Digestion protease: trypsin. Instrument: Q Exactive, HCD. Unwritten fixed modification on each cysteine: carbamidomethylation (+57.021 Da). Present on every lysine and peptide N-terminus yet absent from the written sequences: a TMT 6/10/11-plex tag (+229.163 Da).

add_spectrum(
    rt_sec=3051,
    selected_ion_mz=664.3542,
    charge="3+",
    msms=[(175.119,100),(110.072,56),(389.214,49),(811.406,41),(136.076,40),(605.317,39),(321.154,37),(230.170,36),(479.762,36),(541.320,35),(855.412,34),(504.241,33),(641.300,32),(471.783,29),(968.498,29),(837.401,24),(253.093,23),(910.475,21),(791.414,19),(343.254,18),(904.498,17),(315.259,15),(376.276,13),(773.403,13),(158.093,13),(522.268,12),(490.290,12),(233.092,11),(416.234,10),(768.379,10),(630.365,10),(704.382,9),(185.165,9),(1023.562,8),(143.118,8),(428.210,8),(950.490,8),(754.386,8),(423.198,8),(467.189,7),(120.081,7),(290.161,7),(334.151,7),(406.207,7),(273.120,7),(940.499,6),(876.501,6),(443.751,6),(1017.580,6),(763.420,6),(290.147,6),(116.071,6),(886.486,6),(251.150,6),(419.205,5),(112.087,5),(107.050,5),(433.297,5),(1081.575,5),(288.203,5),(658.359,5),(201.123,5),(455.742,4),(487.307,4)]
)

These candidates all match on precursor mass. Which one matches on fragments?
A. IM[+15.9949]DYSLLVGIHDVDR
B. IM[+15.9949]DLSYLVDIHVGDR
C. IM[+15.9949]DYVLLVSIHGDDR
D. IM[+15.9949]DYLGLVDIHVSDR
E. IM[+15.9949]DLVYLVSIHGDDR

Selected: A, IM[+15.9949]DYSLLVGIHDVDR. Matched b and y ions per candidate: 19 for A, 13 for B, 6 for C, 7 for D and 5 for E.

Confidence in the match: firm, 99%
Peak labels: 110.072 is Imm-H, 112.087 is Imm-R-NH3, 136.076 is Imm-Y, 158.093 is y1-NH3+, 175.119 is y1+, 201.123 is SL internal, 230.170 is whole tag, 251.150 is IH internal, 253.093 is HD internal, 273.120 is y2-NH3+, 290.147 is y2+, 315.259 is a1+, 321.154 is y5++, 343.254 is b1+, 389.214 is y3+, 406.207 is y7++, 423.198 is GIHD internal, 455.742 is y8++, 467.189 is HDVD internal, 490.290 is b2+, 504.241 is y4+, 541.320 is b3-CH4SO+, 605.317 is b3+, 641.300 is y5+, 704.382 is b4-CH4SO+, 754.386 is y6+, 768.379 is b4+, 791.414 is b5-CH4SO+, 811.406 is y7+, 837.401 is b5-H2O+, 855.412 is b5+, 904.498 is b6-CH4SO+, 910.475 is y8+, 940.499 is a6+, 950.490 is b6-H2O+, 968.498 is b6+, 1017.580 is b7-CH4SO+, 1023.562 is y9+, 1081.575 is b7+